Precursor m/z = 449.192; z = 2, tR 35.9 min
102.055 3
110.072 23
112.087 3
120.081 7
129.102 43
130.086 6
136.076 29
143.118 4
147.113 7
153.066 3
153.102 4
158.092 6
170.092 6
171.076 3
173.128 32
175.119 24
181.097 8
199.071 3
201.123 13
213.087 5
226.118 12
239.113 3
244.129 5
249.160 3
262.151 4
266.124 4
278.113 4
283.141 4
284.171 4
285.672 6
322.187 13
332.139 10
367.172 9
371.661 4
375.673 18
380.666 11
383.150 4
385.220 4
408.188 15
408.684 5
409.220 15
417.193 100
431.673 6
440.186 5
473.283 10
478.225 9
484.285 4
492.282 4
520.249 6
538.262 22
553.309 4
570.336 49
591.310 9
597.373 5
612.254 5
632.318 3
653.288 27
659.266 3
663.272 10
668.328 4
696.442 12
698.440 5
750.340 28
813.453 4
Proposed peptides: {"M[Oxidation]PDESFR": 0.99}
Modifications: oxidation on M1
Chemical formula: C37H56N10O14S
Theoretical neutral mass: 896.3698 Da
Backbone bonds with an ion: 6 of 6
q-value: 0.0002
From protein: Plasma membrane calcium-transporting ATPase 2 (Atp2b2, Q9R0K7)
Protein's organism: Mus musculus
Measured neutral mass: 896.369 Da
Ions assigned: 175.119 is y1 | 322.187 is y2 | 409.220 is y3 | 538.262 is y4 | 653.288 is y5 | 750.340 is y6 | 375.673 is y6 2+ | 158.092 is y1-NH3 | 520.249 is y4-H2O | 181.097 is b2-CH4SO | 659.266 is b6-CH4SO | 417.193 is precursor-CH4SO 2+ | 440.186 is precursor-H2O 2+ | 102.055 is immonium E | 112.087 is immonium R-NH3 | 120.081 is immonium F
Probably mixed in: TVVLVTHK, 2+, precursor 448.78. Ions: 147.113 is y1 | 201.123 is b2 | 284.171 is y2 | 385.220 is y3 | 484.285 is y4 | 597.373 is y5 | 696.442 is y6

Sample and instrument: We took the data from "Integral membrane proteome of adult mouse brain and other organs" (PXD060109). Taxon: Mus musculus. The proteins underwent trypsin digestion.